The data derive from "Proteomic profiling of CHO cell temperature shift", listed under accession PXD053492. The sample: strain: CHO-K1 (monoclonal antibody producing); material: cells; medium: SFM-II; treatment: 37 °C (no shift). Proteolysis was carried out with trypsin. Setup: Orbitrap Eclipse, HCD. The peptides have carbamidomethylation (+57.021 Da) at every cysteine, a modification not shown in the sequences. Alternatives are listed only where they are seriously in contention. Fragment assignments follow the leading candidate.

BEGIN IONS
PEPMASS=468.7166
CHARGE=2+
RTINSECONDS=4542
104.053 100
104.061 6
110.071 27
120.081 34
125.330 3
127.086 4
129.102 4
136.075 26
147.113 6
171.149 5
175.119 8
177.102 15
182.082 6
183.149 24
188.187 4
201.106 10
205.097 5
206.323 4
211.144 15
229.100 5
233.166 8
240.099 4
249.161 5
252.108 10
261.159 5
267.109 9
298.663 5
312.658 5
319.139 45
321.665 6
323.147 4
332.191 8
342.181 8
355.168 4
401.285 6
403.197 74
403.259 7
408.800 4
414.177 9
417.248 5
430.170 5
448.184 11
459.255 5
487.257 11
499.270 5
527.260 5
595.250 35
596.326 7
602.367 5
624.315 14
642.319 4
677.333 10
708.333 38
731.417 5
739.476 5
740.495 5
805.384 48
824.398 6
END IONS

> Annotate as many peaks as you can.
104.053 is imm(M), 110.071 is imm(H), 120.081 is imm(F), 136.075 is imm(Y), 182.082 is y1, 183.149 is int. PL-CO, 201.106 is a2, 211.144 is int. PL, 229.100 is b2, 233.166 is int. LF-CO, 261.159 is int. LF, 267.109 is int. EH, 319.139 is y2, 342.181 is b3, 403.197 is y6++, 414.177 is int. FEH, 430.170 is y3-H2O, 448.184 is y3, 487.257 is int. PLFE, 527.260 is int. LFEH, 595.250 is y4, 624.315 is int. PLFEH, 708.333 is y5, 805.384 is y6

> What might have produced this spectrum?
MPLFEHY - 99%